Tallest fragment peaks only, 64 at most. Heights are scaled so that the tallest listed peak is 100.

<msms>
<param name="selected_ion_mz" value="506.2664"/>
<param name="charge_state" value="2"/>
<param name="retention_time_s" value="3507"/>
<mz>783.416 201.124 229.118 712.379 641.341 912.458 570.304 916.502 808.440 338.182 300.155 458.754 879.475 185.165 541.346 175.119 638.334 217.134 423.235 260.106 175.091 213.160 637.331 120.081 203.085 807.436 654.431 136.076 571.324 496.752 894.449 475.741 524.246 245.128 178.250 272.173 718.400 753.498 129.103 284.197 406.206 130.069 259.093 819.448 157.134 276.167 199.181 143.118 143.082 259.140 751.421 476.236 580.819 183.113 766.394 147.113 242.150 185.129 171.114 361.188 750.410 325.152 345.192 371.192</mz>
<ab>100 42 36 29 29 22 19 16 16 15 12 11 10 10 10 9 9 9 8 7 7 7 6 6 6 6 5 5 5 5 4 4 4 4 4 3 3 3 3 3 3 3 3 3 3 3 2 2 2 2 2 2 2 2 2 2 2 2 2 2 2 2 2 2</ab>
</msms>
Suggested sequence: VEAAAFFTR
Conf.: 99%
Modifications: none; Chemical formula: C47H70N12O13; Mass error: -0.3 ppm; Share of listed intensity explained: 59%; Backbone bonds with an ion: 8 of 8; Order not fixed by the main ion series: none
Peak identities: 783.42 y_7, 201.12 a_2, 229.12 b_2, 712.38 y_6, 641.34 y_5, 912.46 y_8, 570.30 y_4, 300.16 b_3, 175.12 y_1, 423.24 y_3, 120.08 imm(F), 894.45 y_8-H2O, 406.21 y_3-NH3, 276.17 y_2, 143.08 int AA, 259.14 y_2-NH3, 766.39 y_7-NH3, 361.19 int AAAF, 371.19 b_4
Probable second peptide in the scan: MAGLLADYR (2+, m/z 505.26): 203.09 b_2, 260.11 b_3, 338.18 y_2, 524.25 y_4, 637.33 y_5, 750.41 y_6, 807.44 y_7

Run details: This one is from Moorella thermoacetica ATCC 39073. Conditions of this sample: strain: ATCC 39073. Proteins were subjected to digestion with trypsin. Instrument = Orbitrap Fusion Lumos; fragmentation = HCD.